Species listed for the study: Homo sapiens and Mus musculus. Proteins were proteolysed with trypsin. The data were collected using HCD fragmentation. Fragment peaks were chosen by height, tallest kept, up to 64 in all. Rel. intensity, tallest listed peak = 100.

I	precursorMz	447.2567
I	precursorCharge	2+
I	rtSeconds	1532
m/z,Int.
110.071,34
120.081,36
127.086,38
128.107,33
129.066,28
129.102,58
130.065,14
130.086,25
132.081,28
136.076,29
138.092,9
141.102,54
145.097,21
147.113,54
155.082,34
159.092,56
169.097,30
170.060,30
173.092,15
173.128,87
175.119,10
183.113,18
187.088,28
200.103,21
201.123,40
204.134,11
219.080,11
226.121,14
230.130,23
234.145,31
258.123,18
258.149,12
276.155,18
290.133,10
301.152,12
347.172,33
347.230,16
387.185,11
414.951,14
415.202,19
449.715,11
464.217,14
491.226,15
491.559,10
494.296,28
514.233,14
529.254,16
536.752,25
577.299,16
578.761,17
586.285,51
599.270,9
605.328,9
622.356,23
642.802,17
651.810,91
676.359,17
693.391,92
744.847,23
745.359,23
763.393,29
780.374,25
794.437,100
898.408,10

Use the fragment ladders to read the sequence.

Precursor (2+) at m/z 447.2567: neutral mass 892.499 Da.

We read the y series from the C-terminus, starting from water plus a proton (19.018):
y1 147.113: +128.095 = K
y2 234.145: +87.032 = S
y3 347.230: +113.085 = L/I
y4 494.296: +147.066 = F
y5 622.356: +128.060 = Q
y6 693.391: +71.035 = A
y7 794.437: +101.046 = T
Whole peptide (MH+) minus the last y ion: 99.07 = V

We match the spectrum to VTAQFISK, calculated mass 892.502 Da. Note that the steps do not separate L from I.

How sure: 0.99
Identified fragments:
- immonium F, 120.081
- y1-H2O, 129.102
- y1-NH3, 130.086
- y1, 147.113
- a2, 173.128
- b2-H2O, 183.113
- b2, 201.123
- y2, 234.145
- internal-TAQ, 301.152
- internal-AQF, 347.172
- y3, 347.230
- y4, 494.296
- y5-NH3, 605.328
- y5, 622.356
- y6-NH3, 676.359
- y6, 693.391
- y7, 794.437